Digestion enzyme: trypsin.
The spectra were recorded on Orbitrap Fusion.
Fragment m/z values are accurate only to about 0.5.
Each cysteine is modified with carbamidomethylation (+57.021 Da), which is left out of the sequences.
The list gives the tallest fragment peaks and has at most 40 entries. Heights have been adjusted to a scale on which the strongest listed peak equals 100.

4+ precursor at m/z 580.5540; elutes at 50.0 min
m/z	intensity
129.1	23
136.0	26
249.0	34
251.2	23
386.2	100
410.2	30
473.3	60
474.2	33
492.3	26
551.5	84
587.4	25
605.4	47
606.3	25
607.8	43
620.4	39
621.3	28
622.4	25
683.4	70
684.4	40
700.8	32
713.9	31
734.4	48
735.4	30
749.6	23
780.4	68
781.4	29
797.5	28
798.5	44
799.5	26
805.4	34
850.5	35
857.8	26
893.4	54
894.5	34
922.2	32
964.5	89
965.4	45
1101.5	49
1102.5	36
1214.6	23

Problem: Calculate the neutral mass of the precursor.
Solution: Take the m/z, subtract 1.00728, multiply what remains by 4, and you get 2318.187 Da.

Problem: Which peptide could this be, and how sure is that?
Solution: KLYSLEANSVIHALCFSPNR
Chance of being right: 99%

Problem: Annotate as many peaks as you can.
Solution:
- y3, 386.2
- y4, 473.3
- y5, 620.4
- y6, 780.4
- y7, 893.4
- y8, 964.5
- y9, 1101.5
- y9^2, 551.5
- y10, 1214.6
- y10^2, 607.8
- y12^2, 700.8
- y15^2, 857.8
- b4, 492.3
- b5, 605.4
- b6, 734.4
- b7, 805.4
- b13^2, 713.9
- b15^2, 850.5
- b5-H2O, 587.4
- imm(Y), 136.0
- b5 isotope, 606.3
- b6 isotope, 735.4
- y6 isotope, 781.4
- y7 isotope, 894.5
- y8 isotope, 965.4
- y9 isotope, 1102.5

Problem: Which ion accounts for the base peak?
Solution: m/z 386.2 = y3; the last 3 residues (PNR), charge 1+.